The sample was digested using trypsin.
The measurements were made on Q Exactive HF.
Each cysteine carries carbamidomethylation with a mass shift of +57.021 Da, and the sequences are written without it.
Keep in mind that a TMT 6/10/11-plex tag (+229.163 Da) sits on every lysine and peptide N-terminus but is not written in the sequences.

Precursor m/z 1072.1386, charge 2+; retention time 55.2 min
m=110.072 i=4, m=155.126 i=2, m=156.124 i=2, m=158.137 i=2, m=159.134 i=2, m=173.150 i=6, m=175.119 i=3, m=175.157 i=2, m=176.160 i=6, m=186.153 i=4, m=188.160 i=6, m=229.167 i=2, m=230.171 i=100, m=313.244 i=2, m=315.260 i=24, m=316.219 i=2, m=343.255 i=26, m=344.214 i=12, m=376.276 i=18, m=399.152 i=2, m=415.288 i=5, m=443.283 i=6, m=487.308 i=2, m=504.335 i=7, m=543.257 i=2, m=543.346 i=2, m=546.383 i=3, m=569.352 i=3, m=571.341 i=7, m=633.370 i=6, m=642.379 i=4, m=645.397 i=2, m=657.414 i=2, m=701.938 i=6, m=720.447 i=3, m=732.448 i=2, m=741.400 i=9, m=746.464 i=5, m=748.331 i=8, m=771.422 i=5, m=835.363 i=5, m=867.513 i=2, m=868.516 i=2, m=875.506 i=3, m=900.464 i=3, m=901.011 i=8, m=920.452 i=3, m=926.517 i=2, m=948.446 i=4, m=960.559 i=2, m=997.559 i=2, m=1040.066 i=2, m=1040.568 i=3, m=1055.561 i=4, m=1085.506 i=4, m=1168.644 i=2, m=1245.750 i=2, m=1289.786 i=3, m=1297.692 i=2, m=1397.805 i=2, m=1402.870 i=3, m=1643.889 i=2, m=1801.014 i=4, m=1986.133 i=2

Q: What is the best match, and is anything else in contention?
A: {"LPEGDLGKEIEQK": "very strong, 99%"}

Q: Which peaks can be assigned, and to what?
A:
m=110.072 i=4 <?>, m=155.126 i=2 <?>, m=156.124 i=2 <?>, m=158.137 i=2 <?>, m=159.134 i=2 <?>, m=173.150 i=6 <?>, m=175.119 i=3 <?>, m=175.157 i=2 <?>, m=176.160 i=6 <?>, m=186.153 i=4 <?>, m=188.160 i=6 <?>, m=229.167 i=2 <?>, m=230.171 i=100 <cleaved tag>, m=313.244 i=2 <?>, m=315.260 i=24 <a1>, m=316.219 i=2 <?>, m=343.255 i=26 <b1>, m=344.214 i=12 <?>, m=376.276 i=18 <y1>, m=399.152 i=2 <internal PEGD>, m=415.288 i=5 <?>, m=443.283 i=6 <?>, m=487.308 i=2 <y2-NH3>, m=504.335 i=7 <y2>, m=543.257 i=2 <?>, m=543.346 i=2 <?>, m=546.383 i=3 <?>, m=569.352 i=3 <b3>, m=571.341 i=7 <?>, m=633.370 i=6 <?>, m=642.379 i=4 <?>, m=645.397 i=2 <y7^2>, m=657.414 i=2 <internal LGKE>, m=701.938 i=6 <y8^2>, m=720.447 i=3 <?>, m=732.448 i=2 <?>, m=741.400 i=9 <b5>, m=746.464 i=5 <y4>, m=748.331 i=8 <?>, m=771.422 i=5 <?>, m=835.363 i=5 <?>, m=867.513 i=2 <?>, m=868.516 i=2 <?>, m=875.506 i=3 <y5>, m=900.464 i=3 <?>, m=901.011 i=8 <y12^2>, m=920.452 i=3 <?>, m=926.517 i=2 <?>, m=948.446 i=4 <?>, m=960.559 i=2 <?>, m=997.559 i=2 <?>, m=1040.066 i=2 <?>, m=1040.568 i=3 <?>, m=1055.561 i=4 <?>, m=1085.506 i=4 <?>, m=1168.644 i=2 <?>, m=1245.750 i=2 <?>, m=1289.786 i=3 <y7>, m=1297.692 i=2 <?>, m=1397.805 i=2 <b9>, m=1402.870 i=3 <y8>, m=1643.889 i=2 <?>, m=1801.014 i=4 <y12>, m=1986.133 i=2 <?>
Likely co-fragmented peptide: NVQAEEM(ox)VEFSSGLK (2+), giving b2 443.283, y3 546.383, b3 571.341, b4 642.379, y5 720.447, b5 771.422, y6 867.513, b6 900.464